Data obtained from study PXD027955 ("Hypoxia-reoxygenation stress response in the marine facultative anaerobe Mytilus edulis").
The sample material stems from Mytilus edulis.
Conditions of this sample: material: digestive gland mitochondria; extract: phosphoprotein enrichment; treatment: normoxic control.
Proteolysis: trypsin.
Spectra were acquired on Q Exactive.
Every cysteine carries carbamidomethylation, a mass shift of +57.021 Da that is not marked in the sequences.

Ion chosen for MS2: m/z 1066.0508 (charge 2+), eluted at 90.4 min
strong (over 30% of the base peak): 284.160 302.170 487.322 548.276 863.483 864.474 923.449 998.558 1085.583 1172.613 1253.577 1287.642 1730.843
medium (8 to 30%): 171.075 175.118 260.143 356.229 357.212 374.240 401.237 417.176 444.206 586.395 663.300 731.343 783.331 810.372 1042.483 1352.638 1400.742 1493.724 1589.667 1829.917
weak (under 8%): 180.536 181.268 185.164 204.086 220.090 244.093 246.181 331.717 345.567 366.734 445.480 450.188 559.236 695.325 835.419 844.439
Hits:
* TSLVSDQLDSSPNNSVLQVK [99%]
Mods: none | Theoretical neutral mass: 2130.0804 Da | Error: +3.1 ppm | Bond coverage: 11 of 19 | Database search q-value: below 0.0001 | Neutral mass: 2130.087 Da | Order not shown by the fragments: T1-L3, S5-Q7, P12-S15, V19-K20
Annotated peaks:
171.075 → b2-H2O
244.093 → internal DQ
246.181 → y2
284.160 → b3-H2O
302.170 → b3
356.229 → y3-H2O
357.212 → y3-NH3
374.240 → y3
401.237 → b4
444.206 → internal SDQL
487.322 → y4
586.395 → y5
731.343 → b7
844.439 → b8
998.558 → y9
1085.583 → y10
1172.613 → y11
1287.642 → y12
1400.742 → y13
1730.843 → y16
1829.917 → y17